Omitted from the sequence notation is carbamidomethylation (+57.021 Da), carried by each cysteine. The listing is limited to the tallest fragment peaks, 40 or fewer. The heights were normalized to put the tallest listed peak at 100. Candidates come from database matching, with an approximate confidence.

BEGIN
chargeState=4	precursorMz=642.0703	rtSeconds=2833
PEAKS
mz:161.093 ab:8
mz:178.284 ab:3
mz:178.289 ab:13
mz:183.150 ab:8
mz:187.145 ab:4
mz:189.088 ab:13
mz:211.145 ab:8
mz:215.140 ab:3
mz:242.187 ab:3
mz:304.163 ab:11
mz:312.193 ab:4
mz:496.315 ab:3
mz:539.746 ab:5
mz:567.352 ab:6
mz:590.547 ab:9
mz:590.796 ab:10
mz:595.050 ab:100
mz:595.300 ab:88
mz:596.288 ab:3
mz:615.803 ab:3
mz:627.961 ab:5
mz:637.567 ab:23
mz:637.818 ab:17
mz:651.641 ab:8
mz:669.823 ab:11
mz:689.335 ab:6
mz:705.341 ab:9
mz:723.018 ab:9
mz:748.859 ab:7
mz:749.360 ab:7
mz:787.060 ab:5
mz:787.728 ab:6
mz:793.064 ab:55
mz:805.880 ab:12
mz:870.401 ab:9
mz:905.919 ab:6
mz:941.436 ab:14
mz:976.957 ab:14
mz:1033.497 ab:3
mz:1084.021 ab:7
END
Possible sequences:
1) STPLTLAAAENSAFIHHTHFDER	high, 99%
Formula: C113H169N33O36; Calculated mass: 2564.2408 Da; Error: +4.4 ppm; Source protein: 2-succinyl-5-enolpyruvyl-6-hydroxy-3-cyclohexene-1-carboxylate synthase (menD, Q8XDX8); Residues: 34-56; Precursor neutral mass: 2564.252 Da
Fragment annotation:
ion	m/z
y2	304.163
y8²⁺	539.746
y9²⁺	596.288
y10²⁺	669.823
y11²⁺	705.341
y12²⁺	748.859
y13²⁺	805.880
y14²⁺	870.401
y15²⁺	905.919
y16³⁺	627.961
y17²⁺	976.957
y17³⁺	651.641
y18²⁺	1033.497
y18³⁺	689.335
y19²⁺	1084.021
y19³⁺	723.018
y21³⁺	793.064
y21⁴⁺	595.050
b2	189.088
a2	161.093
parent-H2O⁴⁺	637.567
parent-NH3⁴⁺	637.818
internal PL-CO	183.150
internal LT-CO	187.145
internal PL	211.145
internal LT	215.140
internal TPL	312.193
internal PLTLA	496.315
internal PLTLAA	567.352
y21⁴⁺ isotope	595.300
y12²⁺ isotope	749.360

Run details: Organism of origin: Escherichia coli. Sample conditions: fraction: peptide SEC fraction 8. The peptides come from proteins digested with trypsin. Peptides were fragmented with HCD and the spectra were recorded on Orbitrap Fusion Lumos.